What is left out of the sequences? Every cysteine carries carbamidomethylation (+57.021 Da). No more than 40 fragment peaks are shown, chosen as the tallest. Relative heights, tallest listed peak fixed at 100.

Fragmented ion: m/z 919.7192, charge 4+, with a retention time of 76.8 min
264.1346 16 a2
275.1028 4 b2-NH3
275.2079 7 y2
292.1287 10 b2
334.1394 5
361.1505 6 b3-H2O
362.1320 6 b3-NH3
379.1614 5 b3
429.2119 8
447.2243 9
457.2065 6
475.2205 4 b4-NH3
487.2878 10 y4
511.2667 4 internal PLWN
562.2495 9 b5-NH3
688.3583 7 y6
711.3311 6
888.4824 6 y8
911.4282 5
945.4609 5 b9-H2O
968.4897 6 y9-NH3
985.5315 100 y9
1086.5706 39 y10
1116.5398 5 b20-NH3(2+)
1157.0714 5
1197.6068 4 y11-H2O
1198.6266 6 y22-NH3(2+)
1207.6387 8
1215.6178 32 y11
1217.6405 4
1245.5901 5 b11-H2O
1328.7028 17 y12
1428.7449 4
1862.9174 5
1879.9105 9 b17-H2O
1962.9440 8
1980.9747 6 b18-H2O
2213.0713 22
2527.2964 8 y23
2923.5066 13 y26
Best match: QYSISSSPLWNPSHVTLTYSVLETPSLSNPDKK
Probability correct: 0.90
Modified residues: none | Formula: C165H255N41O54 | Calculated mass: 3674.8468 Da | Precursor mass error: +0.2 ppm | Share of listed intensity explained: 79% | Residues the ladder does not order: Q1-Y2, I4-S7, P8-W10, N11-V21, S26-L27, S28-N29, P30-D31

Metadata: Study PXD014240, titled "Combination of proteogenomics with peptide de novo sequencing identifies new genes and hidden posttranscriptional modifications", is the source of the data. Sampled organism(s): Sordaria macrospora. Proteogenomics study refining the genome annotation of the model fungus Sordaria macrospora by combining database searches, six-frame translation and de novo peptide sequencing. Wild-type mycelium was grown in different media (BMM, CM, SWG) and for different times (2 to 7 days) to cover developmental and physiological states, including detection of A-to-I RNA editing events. Proteolysis: trypsin.